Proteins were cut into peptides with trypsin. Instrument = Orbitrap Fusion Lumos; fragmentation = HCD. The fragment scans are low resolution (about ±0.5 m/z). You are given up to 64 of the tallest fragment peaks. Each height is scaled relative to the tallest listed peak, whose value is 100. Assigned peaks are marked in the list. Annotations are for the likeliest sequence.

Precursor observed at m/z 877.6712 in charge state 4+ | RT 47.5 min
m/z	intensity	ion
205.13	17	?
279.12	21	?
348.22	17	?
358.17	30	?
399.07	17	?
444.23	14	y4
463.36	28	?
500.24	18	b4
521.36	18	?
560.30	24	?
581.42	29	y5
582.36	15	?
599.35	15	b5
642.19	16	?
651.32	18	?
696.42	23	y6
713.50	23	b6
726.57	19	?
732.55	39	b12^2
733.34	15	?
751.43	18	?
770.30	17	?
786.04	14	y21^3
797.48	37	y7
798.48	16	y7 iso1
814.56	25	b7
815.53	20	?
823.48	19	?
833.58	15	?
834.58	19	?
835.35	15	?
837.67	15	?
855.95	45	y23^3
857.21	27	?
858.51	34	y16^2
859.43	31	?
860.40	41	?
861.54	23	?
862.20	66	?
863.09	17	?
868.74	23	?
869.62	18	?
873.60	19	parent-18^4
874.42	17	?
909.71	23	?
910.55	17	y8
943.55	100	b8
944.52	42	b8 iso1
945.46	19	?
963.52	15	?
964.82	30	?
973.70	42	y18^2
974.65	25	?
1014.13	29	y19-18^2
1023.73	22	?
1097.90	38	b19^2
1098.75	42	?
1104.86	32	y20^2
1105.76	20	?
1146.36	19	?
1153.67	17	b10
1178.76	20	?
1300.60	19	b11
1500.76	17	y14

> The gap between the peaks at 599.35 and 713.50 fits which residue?
Gap of 114.15 observed, consistent with residue mass 114.04 for asparagine (N).

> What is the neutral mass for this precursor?
3506.656 Da, which is the difference m/z − 1.00728 multiplied by 4.

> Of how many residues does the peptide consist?
Its length is 31 residues.

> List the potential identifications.
1. RLDDVNTEPLM[Oxidation]YVETSKDASSTELTDHTAPR: 0.99